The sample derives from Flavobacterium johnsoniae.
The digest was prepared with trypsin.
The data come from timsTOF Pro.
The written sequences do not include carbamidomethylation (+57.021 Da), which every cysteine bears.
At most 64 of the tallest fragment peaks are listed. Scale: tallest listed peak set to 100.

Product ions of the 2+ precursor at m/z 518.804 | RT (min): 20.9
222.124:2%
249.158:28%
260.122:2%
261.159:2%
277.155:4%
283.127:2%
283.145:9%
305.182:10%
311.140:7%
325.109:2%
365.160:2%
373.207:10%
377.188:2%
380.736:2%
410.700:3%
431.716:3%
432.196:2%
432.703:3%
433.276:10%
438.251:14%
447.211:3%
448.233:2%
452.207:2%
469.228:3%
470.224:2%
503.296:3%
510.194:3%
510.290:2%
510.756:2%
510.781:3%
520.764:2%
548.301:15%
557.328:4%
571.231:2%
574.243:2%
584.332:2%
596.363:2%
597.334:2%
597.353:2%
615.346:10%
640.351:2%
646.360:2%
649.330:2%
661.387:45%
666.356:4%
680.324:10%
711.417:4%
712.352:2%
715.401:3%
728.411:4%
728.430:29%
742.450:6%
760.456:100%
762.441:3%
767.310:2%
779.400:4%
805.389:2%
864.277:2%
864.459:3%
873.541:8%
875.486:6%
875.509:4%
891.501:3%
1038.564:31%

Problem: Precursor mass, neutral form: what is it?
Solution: 1035.593 Da, from (m/z − 1.00728) × 2.

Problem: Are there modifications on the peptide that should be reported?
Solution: Negative.

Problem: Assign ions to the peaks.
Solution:
ion	m/z
y3	305.182
y4	433.276
y5	548.301
y6	661.387
y7	760.456
y8	873.541
b2	277.155
y7-H2O	742.450
b6-NH3	715.401
a2	249.158
prec-NH3++	510.290

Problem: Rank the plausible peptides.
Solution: YIVIDKTGK (confidence 0.99)